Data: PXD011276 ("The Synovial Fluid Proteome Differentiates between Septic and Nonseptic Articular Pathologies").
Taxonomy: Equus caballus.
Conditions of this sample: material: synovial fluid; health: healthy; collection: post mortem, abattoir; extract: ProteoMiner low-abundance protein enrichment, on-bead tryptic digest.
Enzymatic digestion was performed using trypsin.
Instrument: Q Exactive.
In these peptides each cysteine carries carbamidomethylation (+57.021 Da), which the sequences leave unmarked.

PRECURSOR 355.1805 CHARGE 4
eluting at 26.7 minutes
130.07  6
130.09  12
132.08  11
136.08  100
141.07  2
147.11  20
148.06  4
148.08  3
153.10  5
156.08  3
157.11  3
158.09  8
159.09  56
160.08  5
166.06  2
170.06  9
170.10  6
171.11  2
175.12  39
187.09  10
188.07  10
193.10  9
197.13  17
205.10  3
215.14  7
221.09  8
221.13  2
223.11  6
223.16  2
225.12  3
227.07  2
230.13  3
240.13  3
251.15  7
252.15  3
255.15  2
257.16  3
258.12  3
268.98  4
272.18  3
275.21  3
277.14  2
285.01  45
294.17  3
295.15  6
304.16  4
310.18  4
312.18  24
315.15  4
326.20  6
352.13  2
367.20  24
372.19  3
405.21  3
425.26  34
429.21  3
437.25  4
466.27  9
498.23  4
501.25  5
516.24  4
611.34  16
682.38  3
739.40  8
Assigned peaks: 175.12 = y(1) +R; 312.18 = y(2) +H; 425.26 = y(3) +L; 611.34 = y(4) +W; 682.38 = y(5) +A; 739.40 = y(6) +G; 257.16 = b(2) +KQ; 372.19 = b(3) +D; 429.21 = b(4) +G; 516.24 = b(5) +S; 157.11 = y(1)-H2O; 158.09 = y(1)-NH3; 294.17 = y(2)-H2O; 295.15 = y(2)-NH3; 240.13 = b(2)-NH3; 498.23 = b(5)-H2O; 193.10 = int(YG-CO); 221.09 = int(YG); 223.16 = int(LH-CO); 230.13 = int(AW-CO); 251.15 = int(LH); 258.12 = int(AW); 315.15 = int(GAW); 136.08 = imm. Y; 159.09 = imm. W
Best candidate: KQDGSYGAWLHR
Certainty: 99%
Molecular formula: C63H92N20O18; Calculated monoisotopic mass: 1416.6898 Da; Precursor mass error: +2.1 ppm; Matched intensity: 56%; Bond coverage: 10 of 11; Observed mass: 1416.693 Da